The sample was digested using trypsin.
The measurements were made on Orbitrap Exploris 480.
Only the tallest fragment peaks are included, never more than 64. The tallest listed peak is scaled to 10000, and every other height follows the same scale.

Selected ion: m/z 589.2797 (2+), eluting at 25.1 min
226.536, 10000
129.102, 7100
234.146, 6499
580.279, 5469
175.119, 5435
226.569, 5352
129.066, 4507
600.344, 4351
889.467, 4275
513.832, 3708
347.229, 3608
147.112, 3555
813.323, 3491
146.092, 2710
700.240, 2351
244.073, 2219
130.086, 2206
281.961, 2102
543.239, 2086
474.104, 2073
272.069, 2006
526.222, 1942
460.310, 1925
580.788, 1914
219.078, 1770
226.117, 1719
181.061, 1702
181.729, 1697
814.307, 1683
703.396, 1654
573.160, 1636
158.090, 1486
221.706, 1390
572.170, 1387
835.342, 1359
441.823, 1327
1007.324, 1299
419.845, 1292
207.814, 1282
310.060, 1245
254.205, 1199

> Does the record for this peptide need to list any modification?
Yes, this peptide has carbamidomethylation on C2.

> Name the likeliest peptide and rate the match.
QC[Carbamidomethyl]GEDQLLSK
Estimated probability: 0.99

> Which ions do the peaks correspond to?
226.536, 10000 none
129.102, 7100 y1-H2O
234.146, 6499 y2
580.279, 5469 precursor-H2O++
175.119, 5435 none
226.569, 5352 none
129.066, 4507 none
600.344, 4351 none
889.467, 4275 y8
513.832, 3708 none
347.229, 3608 y3
147.112, 3555 y1
813.323, 3491 b7-H2O
146.092, 2710 none
700.240, 2351 b6-H2O
244.073, 2219 none
130.086, 2206 y1-NH3
281.961, 2102 none
543.239, 2086 none
474.104, 2073 none
272.069, 2006 b2-NH3
526.222, 1942 none
460.310, 1925 y4
580.788, 1914 none
219.078, 1770 none
226.117, 1719 none
181.061, 1702 none
181.729, 1697 none
814.307, 1683 b7-NH3
703.396, 1654 y6
573.160, 1636 b5-NH3
158.090, 1486 none
221.706, 1390 none
572.170, 1387 b5-H2O
835.342, 1359 none
441.823, 1327 none
1007.324, 1299 none
419.845, 1292 none
207.814, 1282 none
310.060, 1245 none
254.205, 1199 none